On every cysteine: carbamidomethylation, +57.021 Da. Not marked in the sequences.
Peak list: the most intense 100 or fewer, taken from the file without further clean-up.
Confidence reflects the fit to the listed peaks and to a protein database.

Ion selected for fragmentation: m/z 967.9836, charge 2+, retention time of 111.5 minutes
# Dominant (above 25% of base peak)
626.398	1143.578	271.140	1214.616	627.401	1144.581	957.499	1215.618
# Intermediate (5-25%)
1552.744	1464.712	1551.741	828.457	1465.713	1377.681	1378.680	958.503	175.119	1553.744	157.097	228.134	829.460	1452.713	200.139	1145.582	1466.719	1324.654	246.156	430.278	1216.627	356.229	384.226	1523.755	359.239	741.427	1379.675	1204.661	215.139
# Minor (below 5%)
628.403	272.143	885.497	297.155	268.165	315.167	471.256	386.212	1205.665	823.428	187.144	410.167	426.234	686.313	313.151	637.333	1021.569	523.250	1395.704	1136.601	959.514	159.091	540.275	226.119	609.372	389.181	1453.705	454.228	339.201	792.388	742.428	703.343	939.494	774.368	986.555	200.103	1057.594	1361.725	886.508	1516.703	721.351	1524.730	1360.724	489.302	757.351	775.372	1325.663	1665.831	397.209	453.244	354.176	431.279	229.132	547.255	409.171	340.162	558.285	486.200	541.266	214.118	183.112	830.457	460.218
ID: GVNLSSYAWESDPVALAR (prob. 99%)
Modified residues: none
Formula: C86H131N23O28
Precursor mass error: -0.4 ppm
Matched intensity: 83%
Bonds covered: 15 of 17
Residues whose order the peaks leave open: G1-V2, P13-V14
Identified fragments:
175.119: y1
246.156: y2
359.239: y3
430.278: y4
626.398: y6
741.427: y7
828.457: y8
957.499: y9
1143.578: y10
1214.616: y11
1377.681: y12
1464.712: y13
1551.741: y14
157.097: b2
271.140: b3
384.226: b4
471.256: b5
558.285: b6
721.351: b7
792.388: b8
229.132: y2-17
609.372: y6-17
939.494: y9-18
453.244: b5-18
454.228: b5-17
540.275: b6-18
541.266: b6-17
703.343: b7-18
356.229: a4
200.139: int(NL-28)
214.118: int(VN)
228.134: int(NL)
268.165: int(PVA)
297.155: int(NLS-18)
315.167: int(NLS)
409.171: int(SSYA)
159.091: imm. W
272.143: b3 M+1
431.279: y4 M+1
627.401: y6 M+1
628.403: y6 M+2
742.428: y7 M+1
829.460: y8 M+1
830.457: y8 M+2
958.503: y9 M+1
959.514: y9 M+2
1144.581: y10 M+1
1145.582: y10 M+2
1215.618: y11 M+1
1216.627: y11 M+2
1378.680: y12 M+1
1379.675: y12 M+2
1465.713: y13 M+1
1466.719: y13 M+2
1552.744: y14 M+1
1553.744: y14 M+2

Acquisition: Species in the dataset: Alteromonas macleodii and Ruegeria pomeroyi DSS-3. Conditions of this sample: strain: DSS-3; material: cells; medium: acetate. The peptides come from proteins digested with trypsin. Mass spectrometer used: Orbitrap Fusion.